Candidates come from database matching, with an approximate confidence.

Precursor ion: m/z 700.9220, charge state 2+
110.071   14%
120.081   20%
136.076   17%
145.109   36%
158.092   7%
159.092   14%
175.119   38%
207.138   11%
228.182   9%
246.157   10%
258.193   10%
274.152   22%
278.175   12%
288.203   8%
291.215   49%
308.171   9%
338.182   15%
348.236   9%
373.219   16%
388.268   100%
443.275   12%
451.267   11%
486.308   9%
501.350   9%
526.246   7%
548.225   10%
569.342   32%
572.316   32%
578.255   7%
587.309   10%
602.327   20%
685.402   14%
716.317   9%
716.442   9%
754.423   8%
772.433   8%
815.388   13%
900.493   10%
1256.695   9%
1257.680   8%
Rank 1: [iTRAQ4plex]-LANELSQLPK[iTRAQ4plex]
ID confidence: 99%
Could also be: none in contention
Modified residues: an iTRAQ 4-plex tag on the N-terminus and an iTRAQ 4-plex tag on K10; Formula: C57[13C]6H109N15[15N]2O18; Error: +1.1 ppm; Intensity explained: 44%; Bonds covered: 8 of 9; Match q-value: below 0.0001; Protein: Polypeptide N-acetylgalactosaminyltransferase 12 (Galnt12, Q8BGT9); Residues: 182-191; Protein's organism: Mus musculus; Observed mass: 1399.829 Da; Order not fixed by the main ion series: A2-N3
Fragment matches: 291.215 is y1; 388.268 is y2; 501.350 is y3; 716.442 is y5; 258.193 is b1; 443.275 is b3; 572.316 is b4; 685.402 is b5; 772.433 is b6; 900.493 is b7; 754.423 is b6-18; 145.109 is cleaved tag

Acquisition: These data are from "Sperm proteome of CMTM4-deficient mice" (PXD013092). The sample is from Mus musculus. Recorded for this sample: material: sperm; itraq mix: Cmtm4 knockout and wild type. Protein cleavage by trypsin. MS instrument: Q Exactive.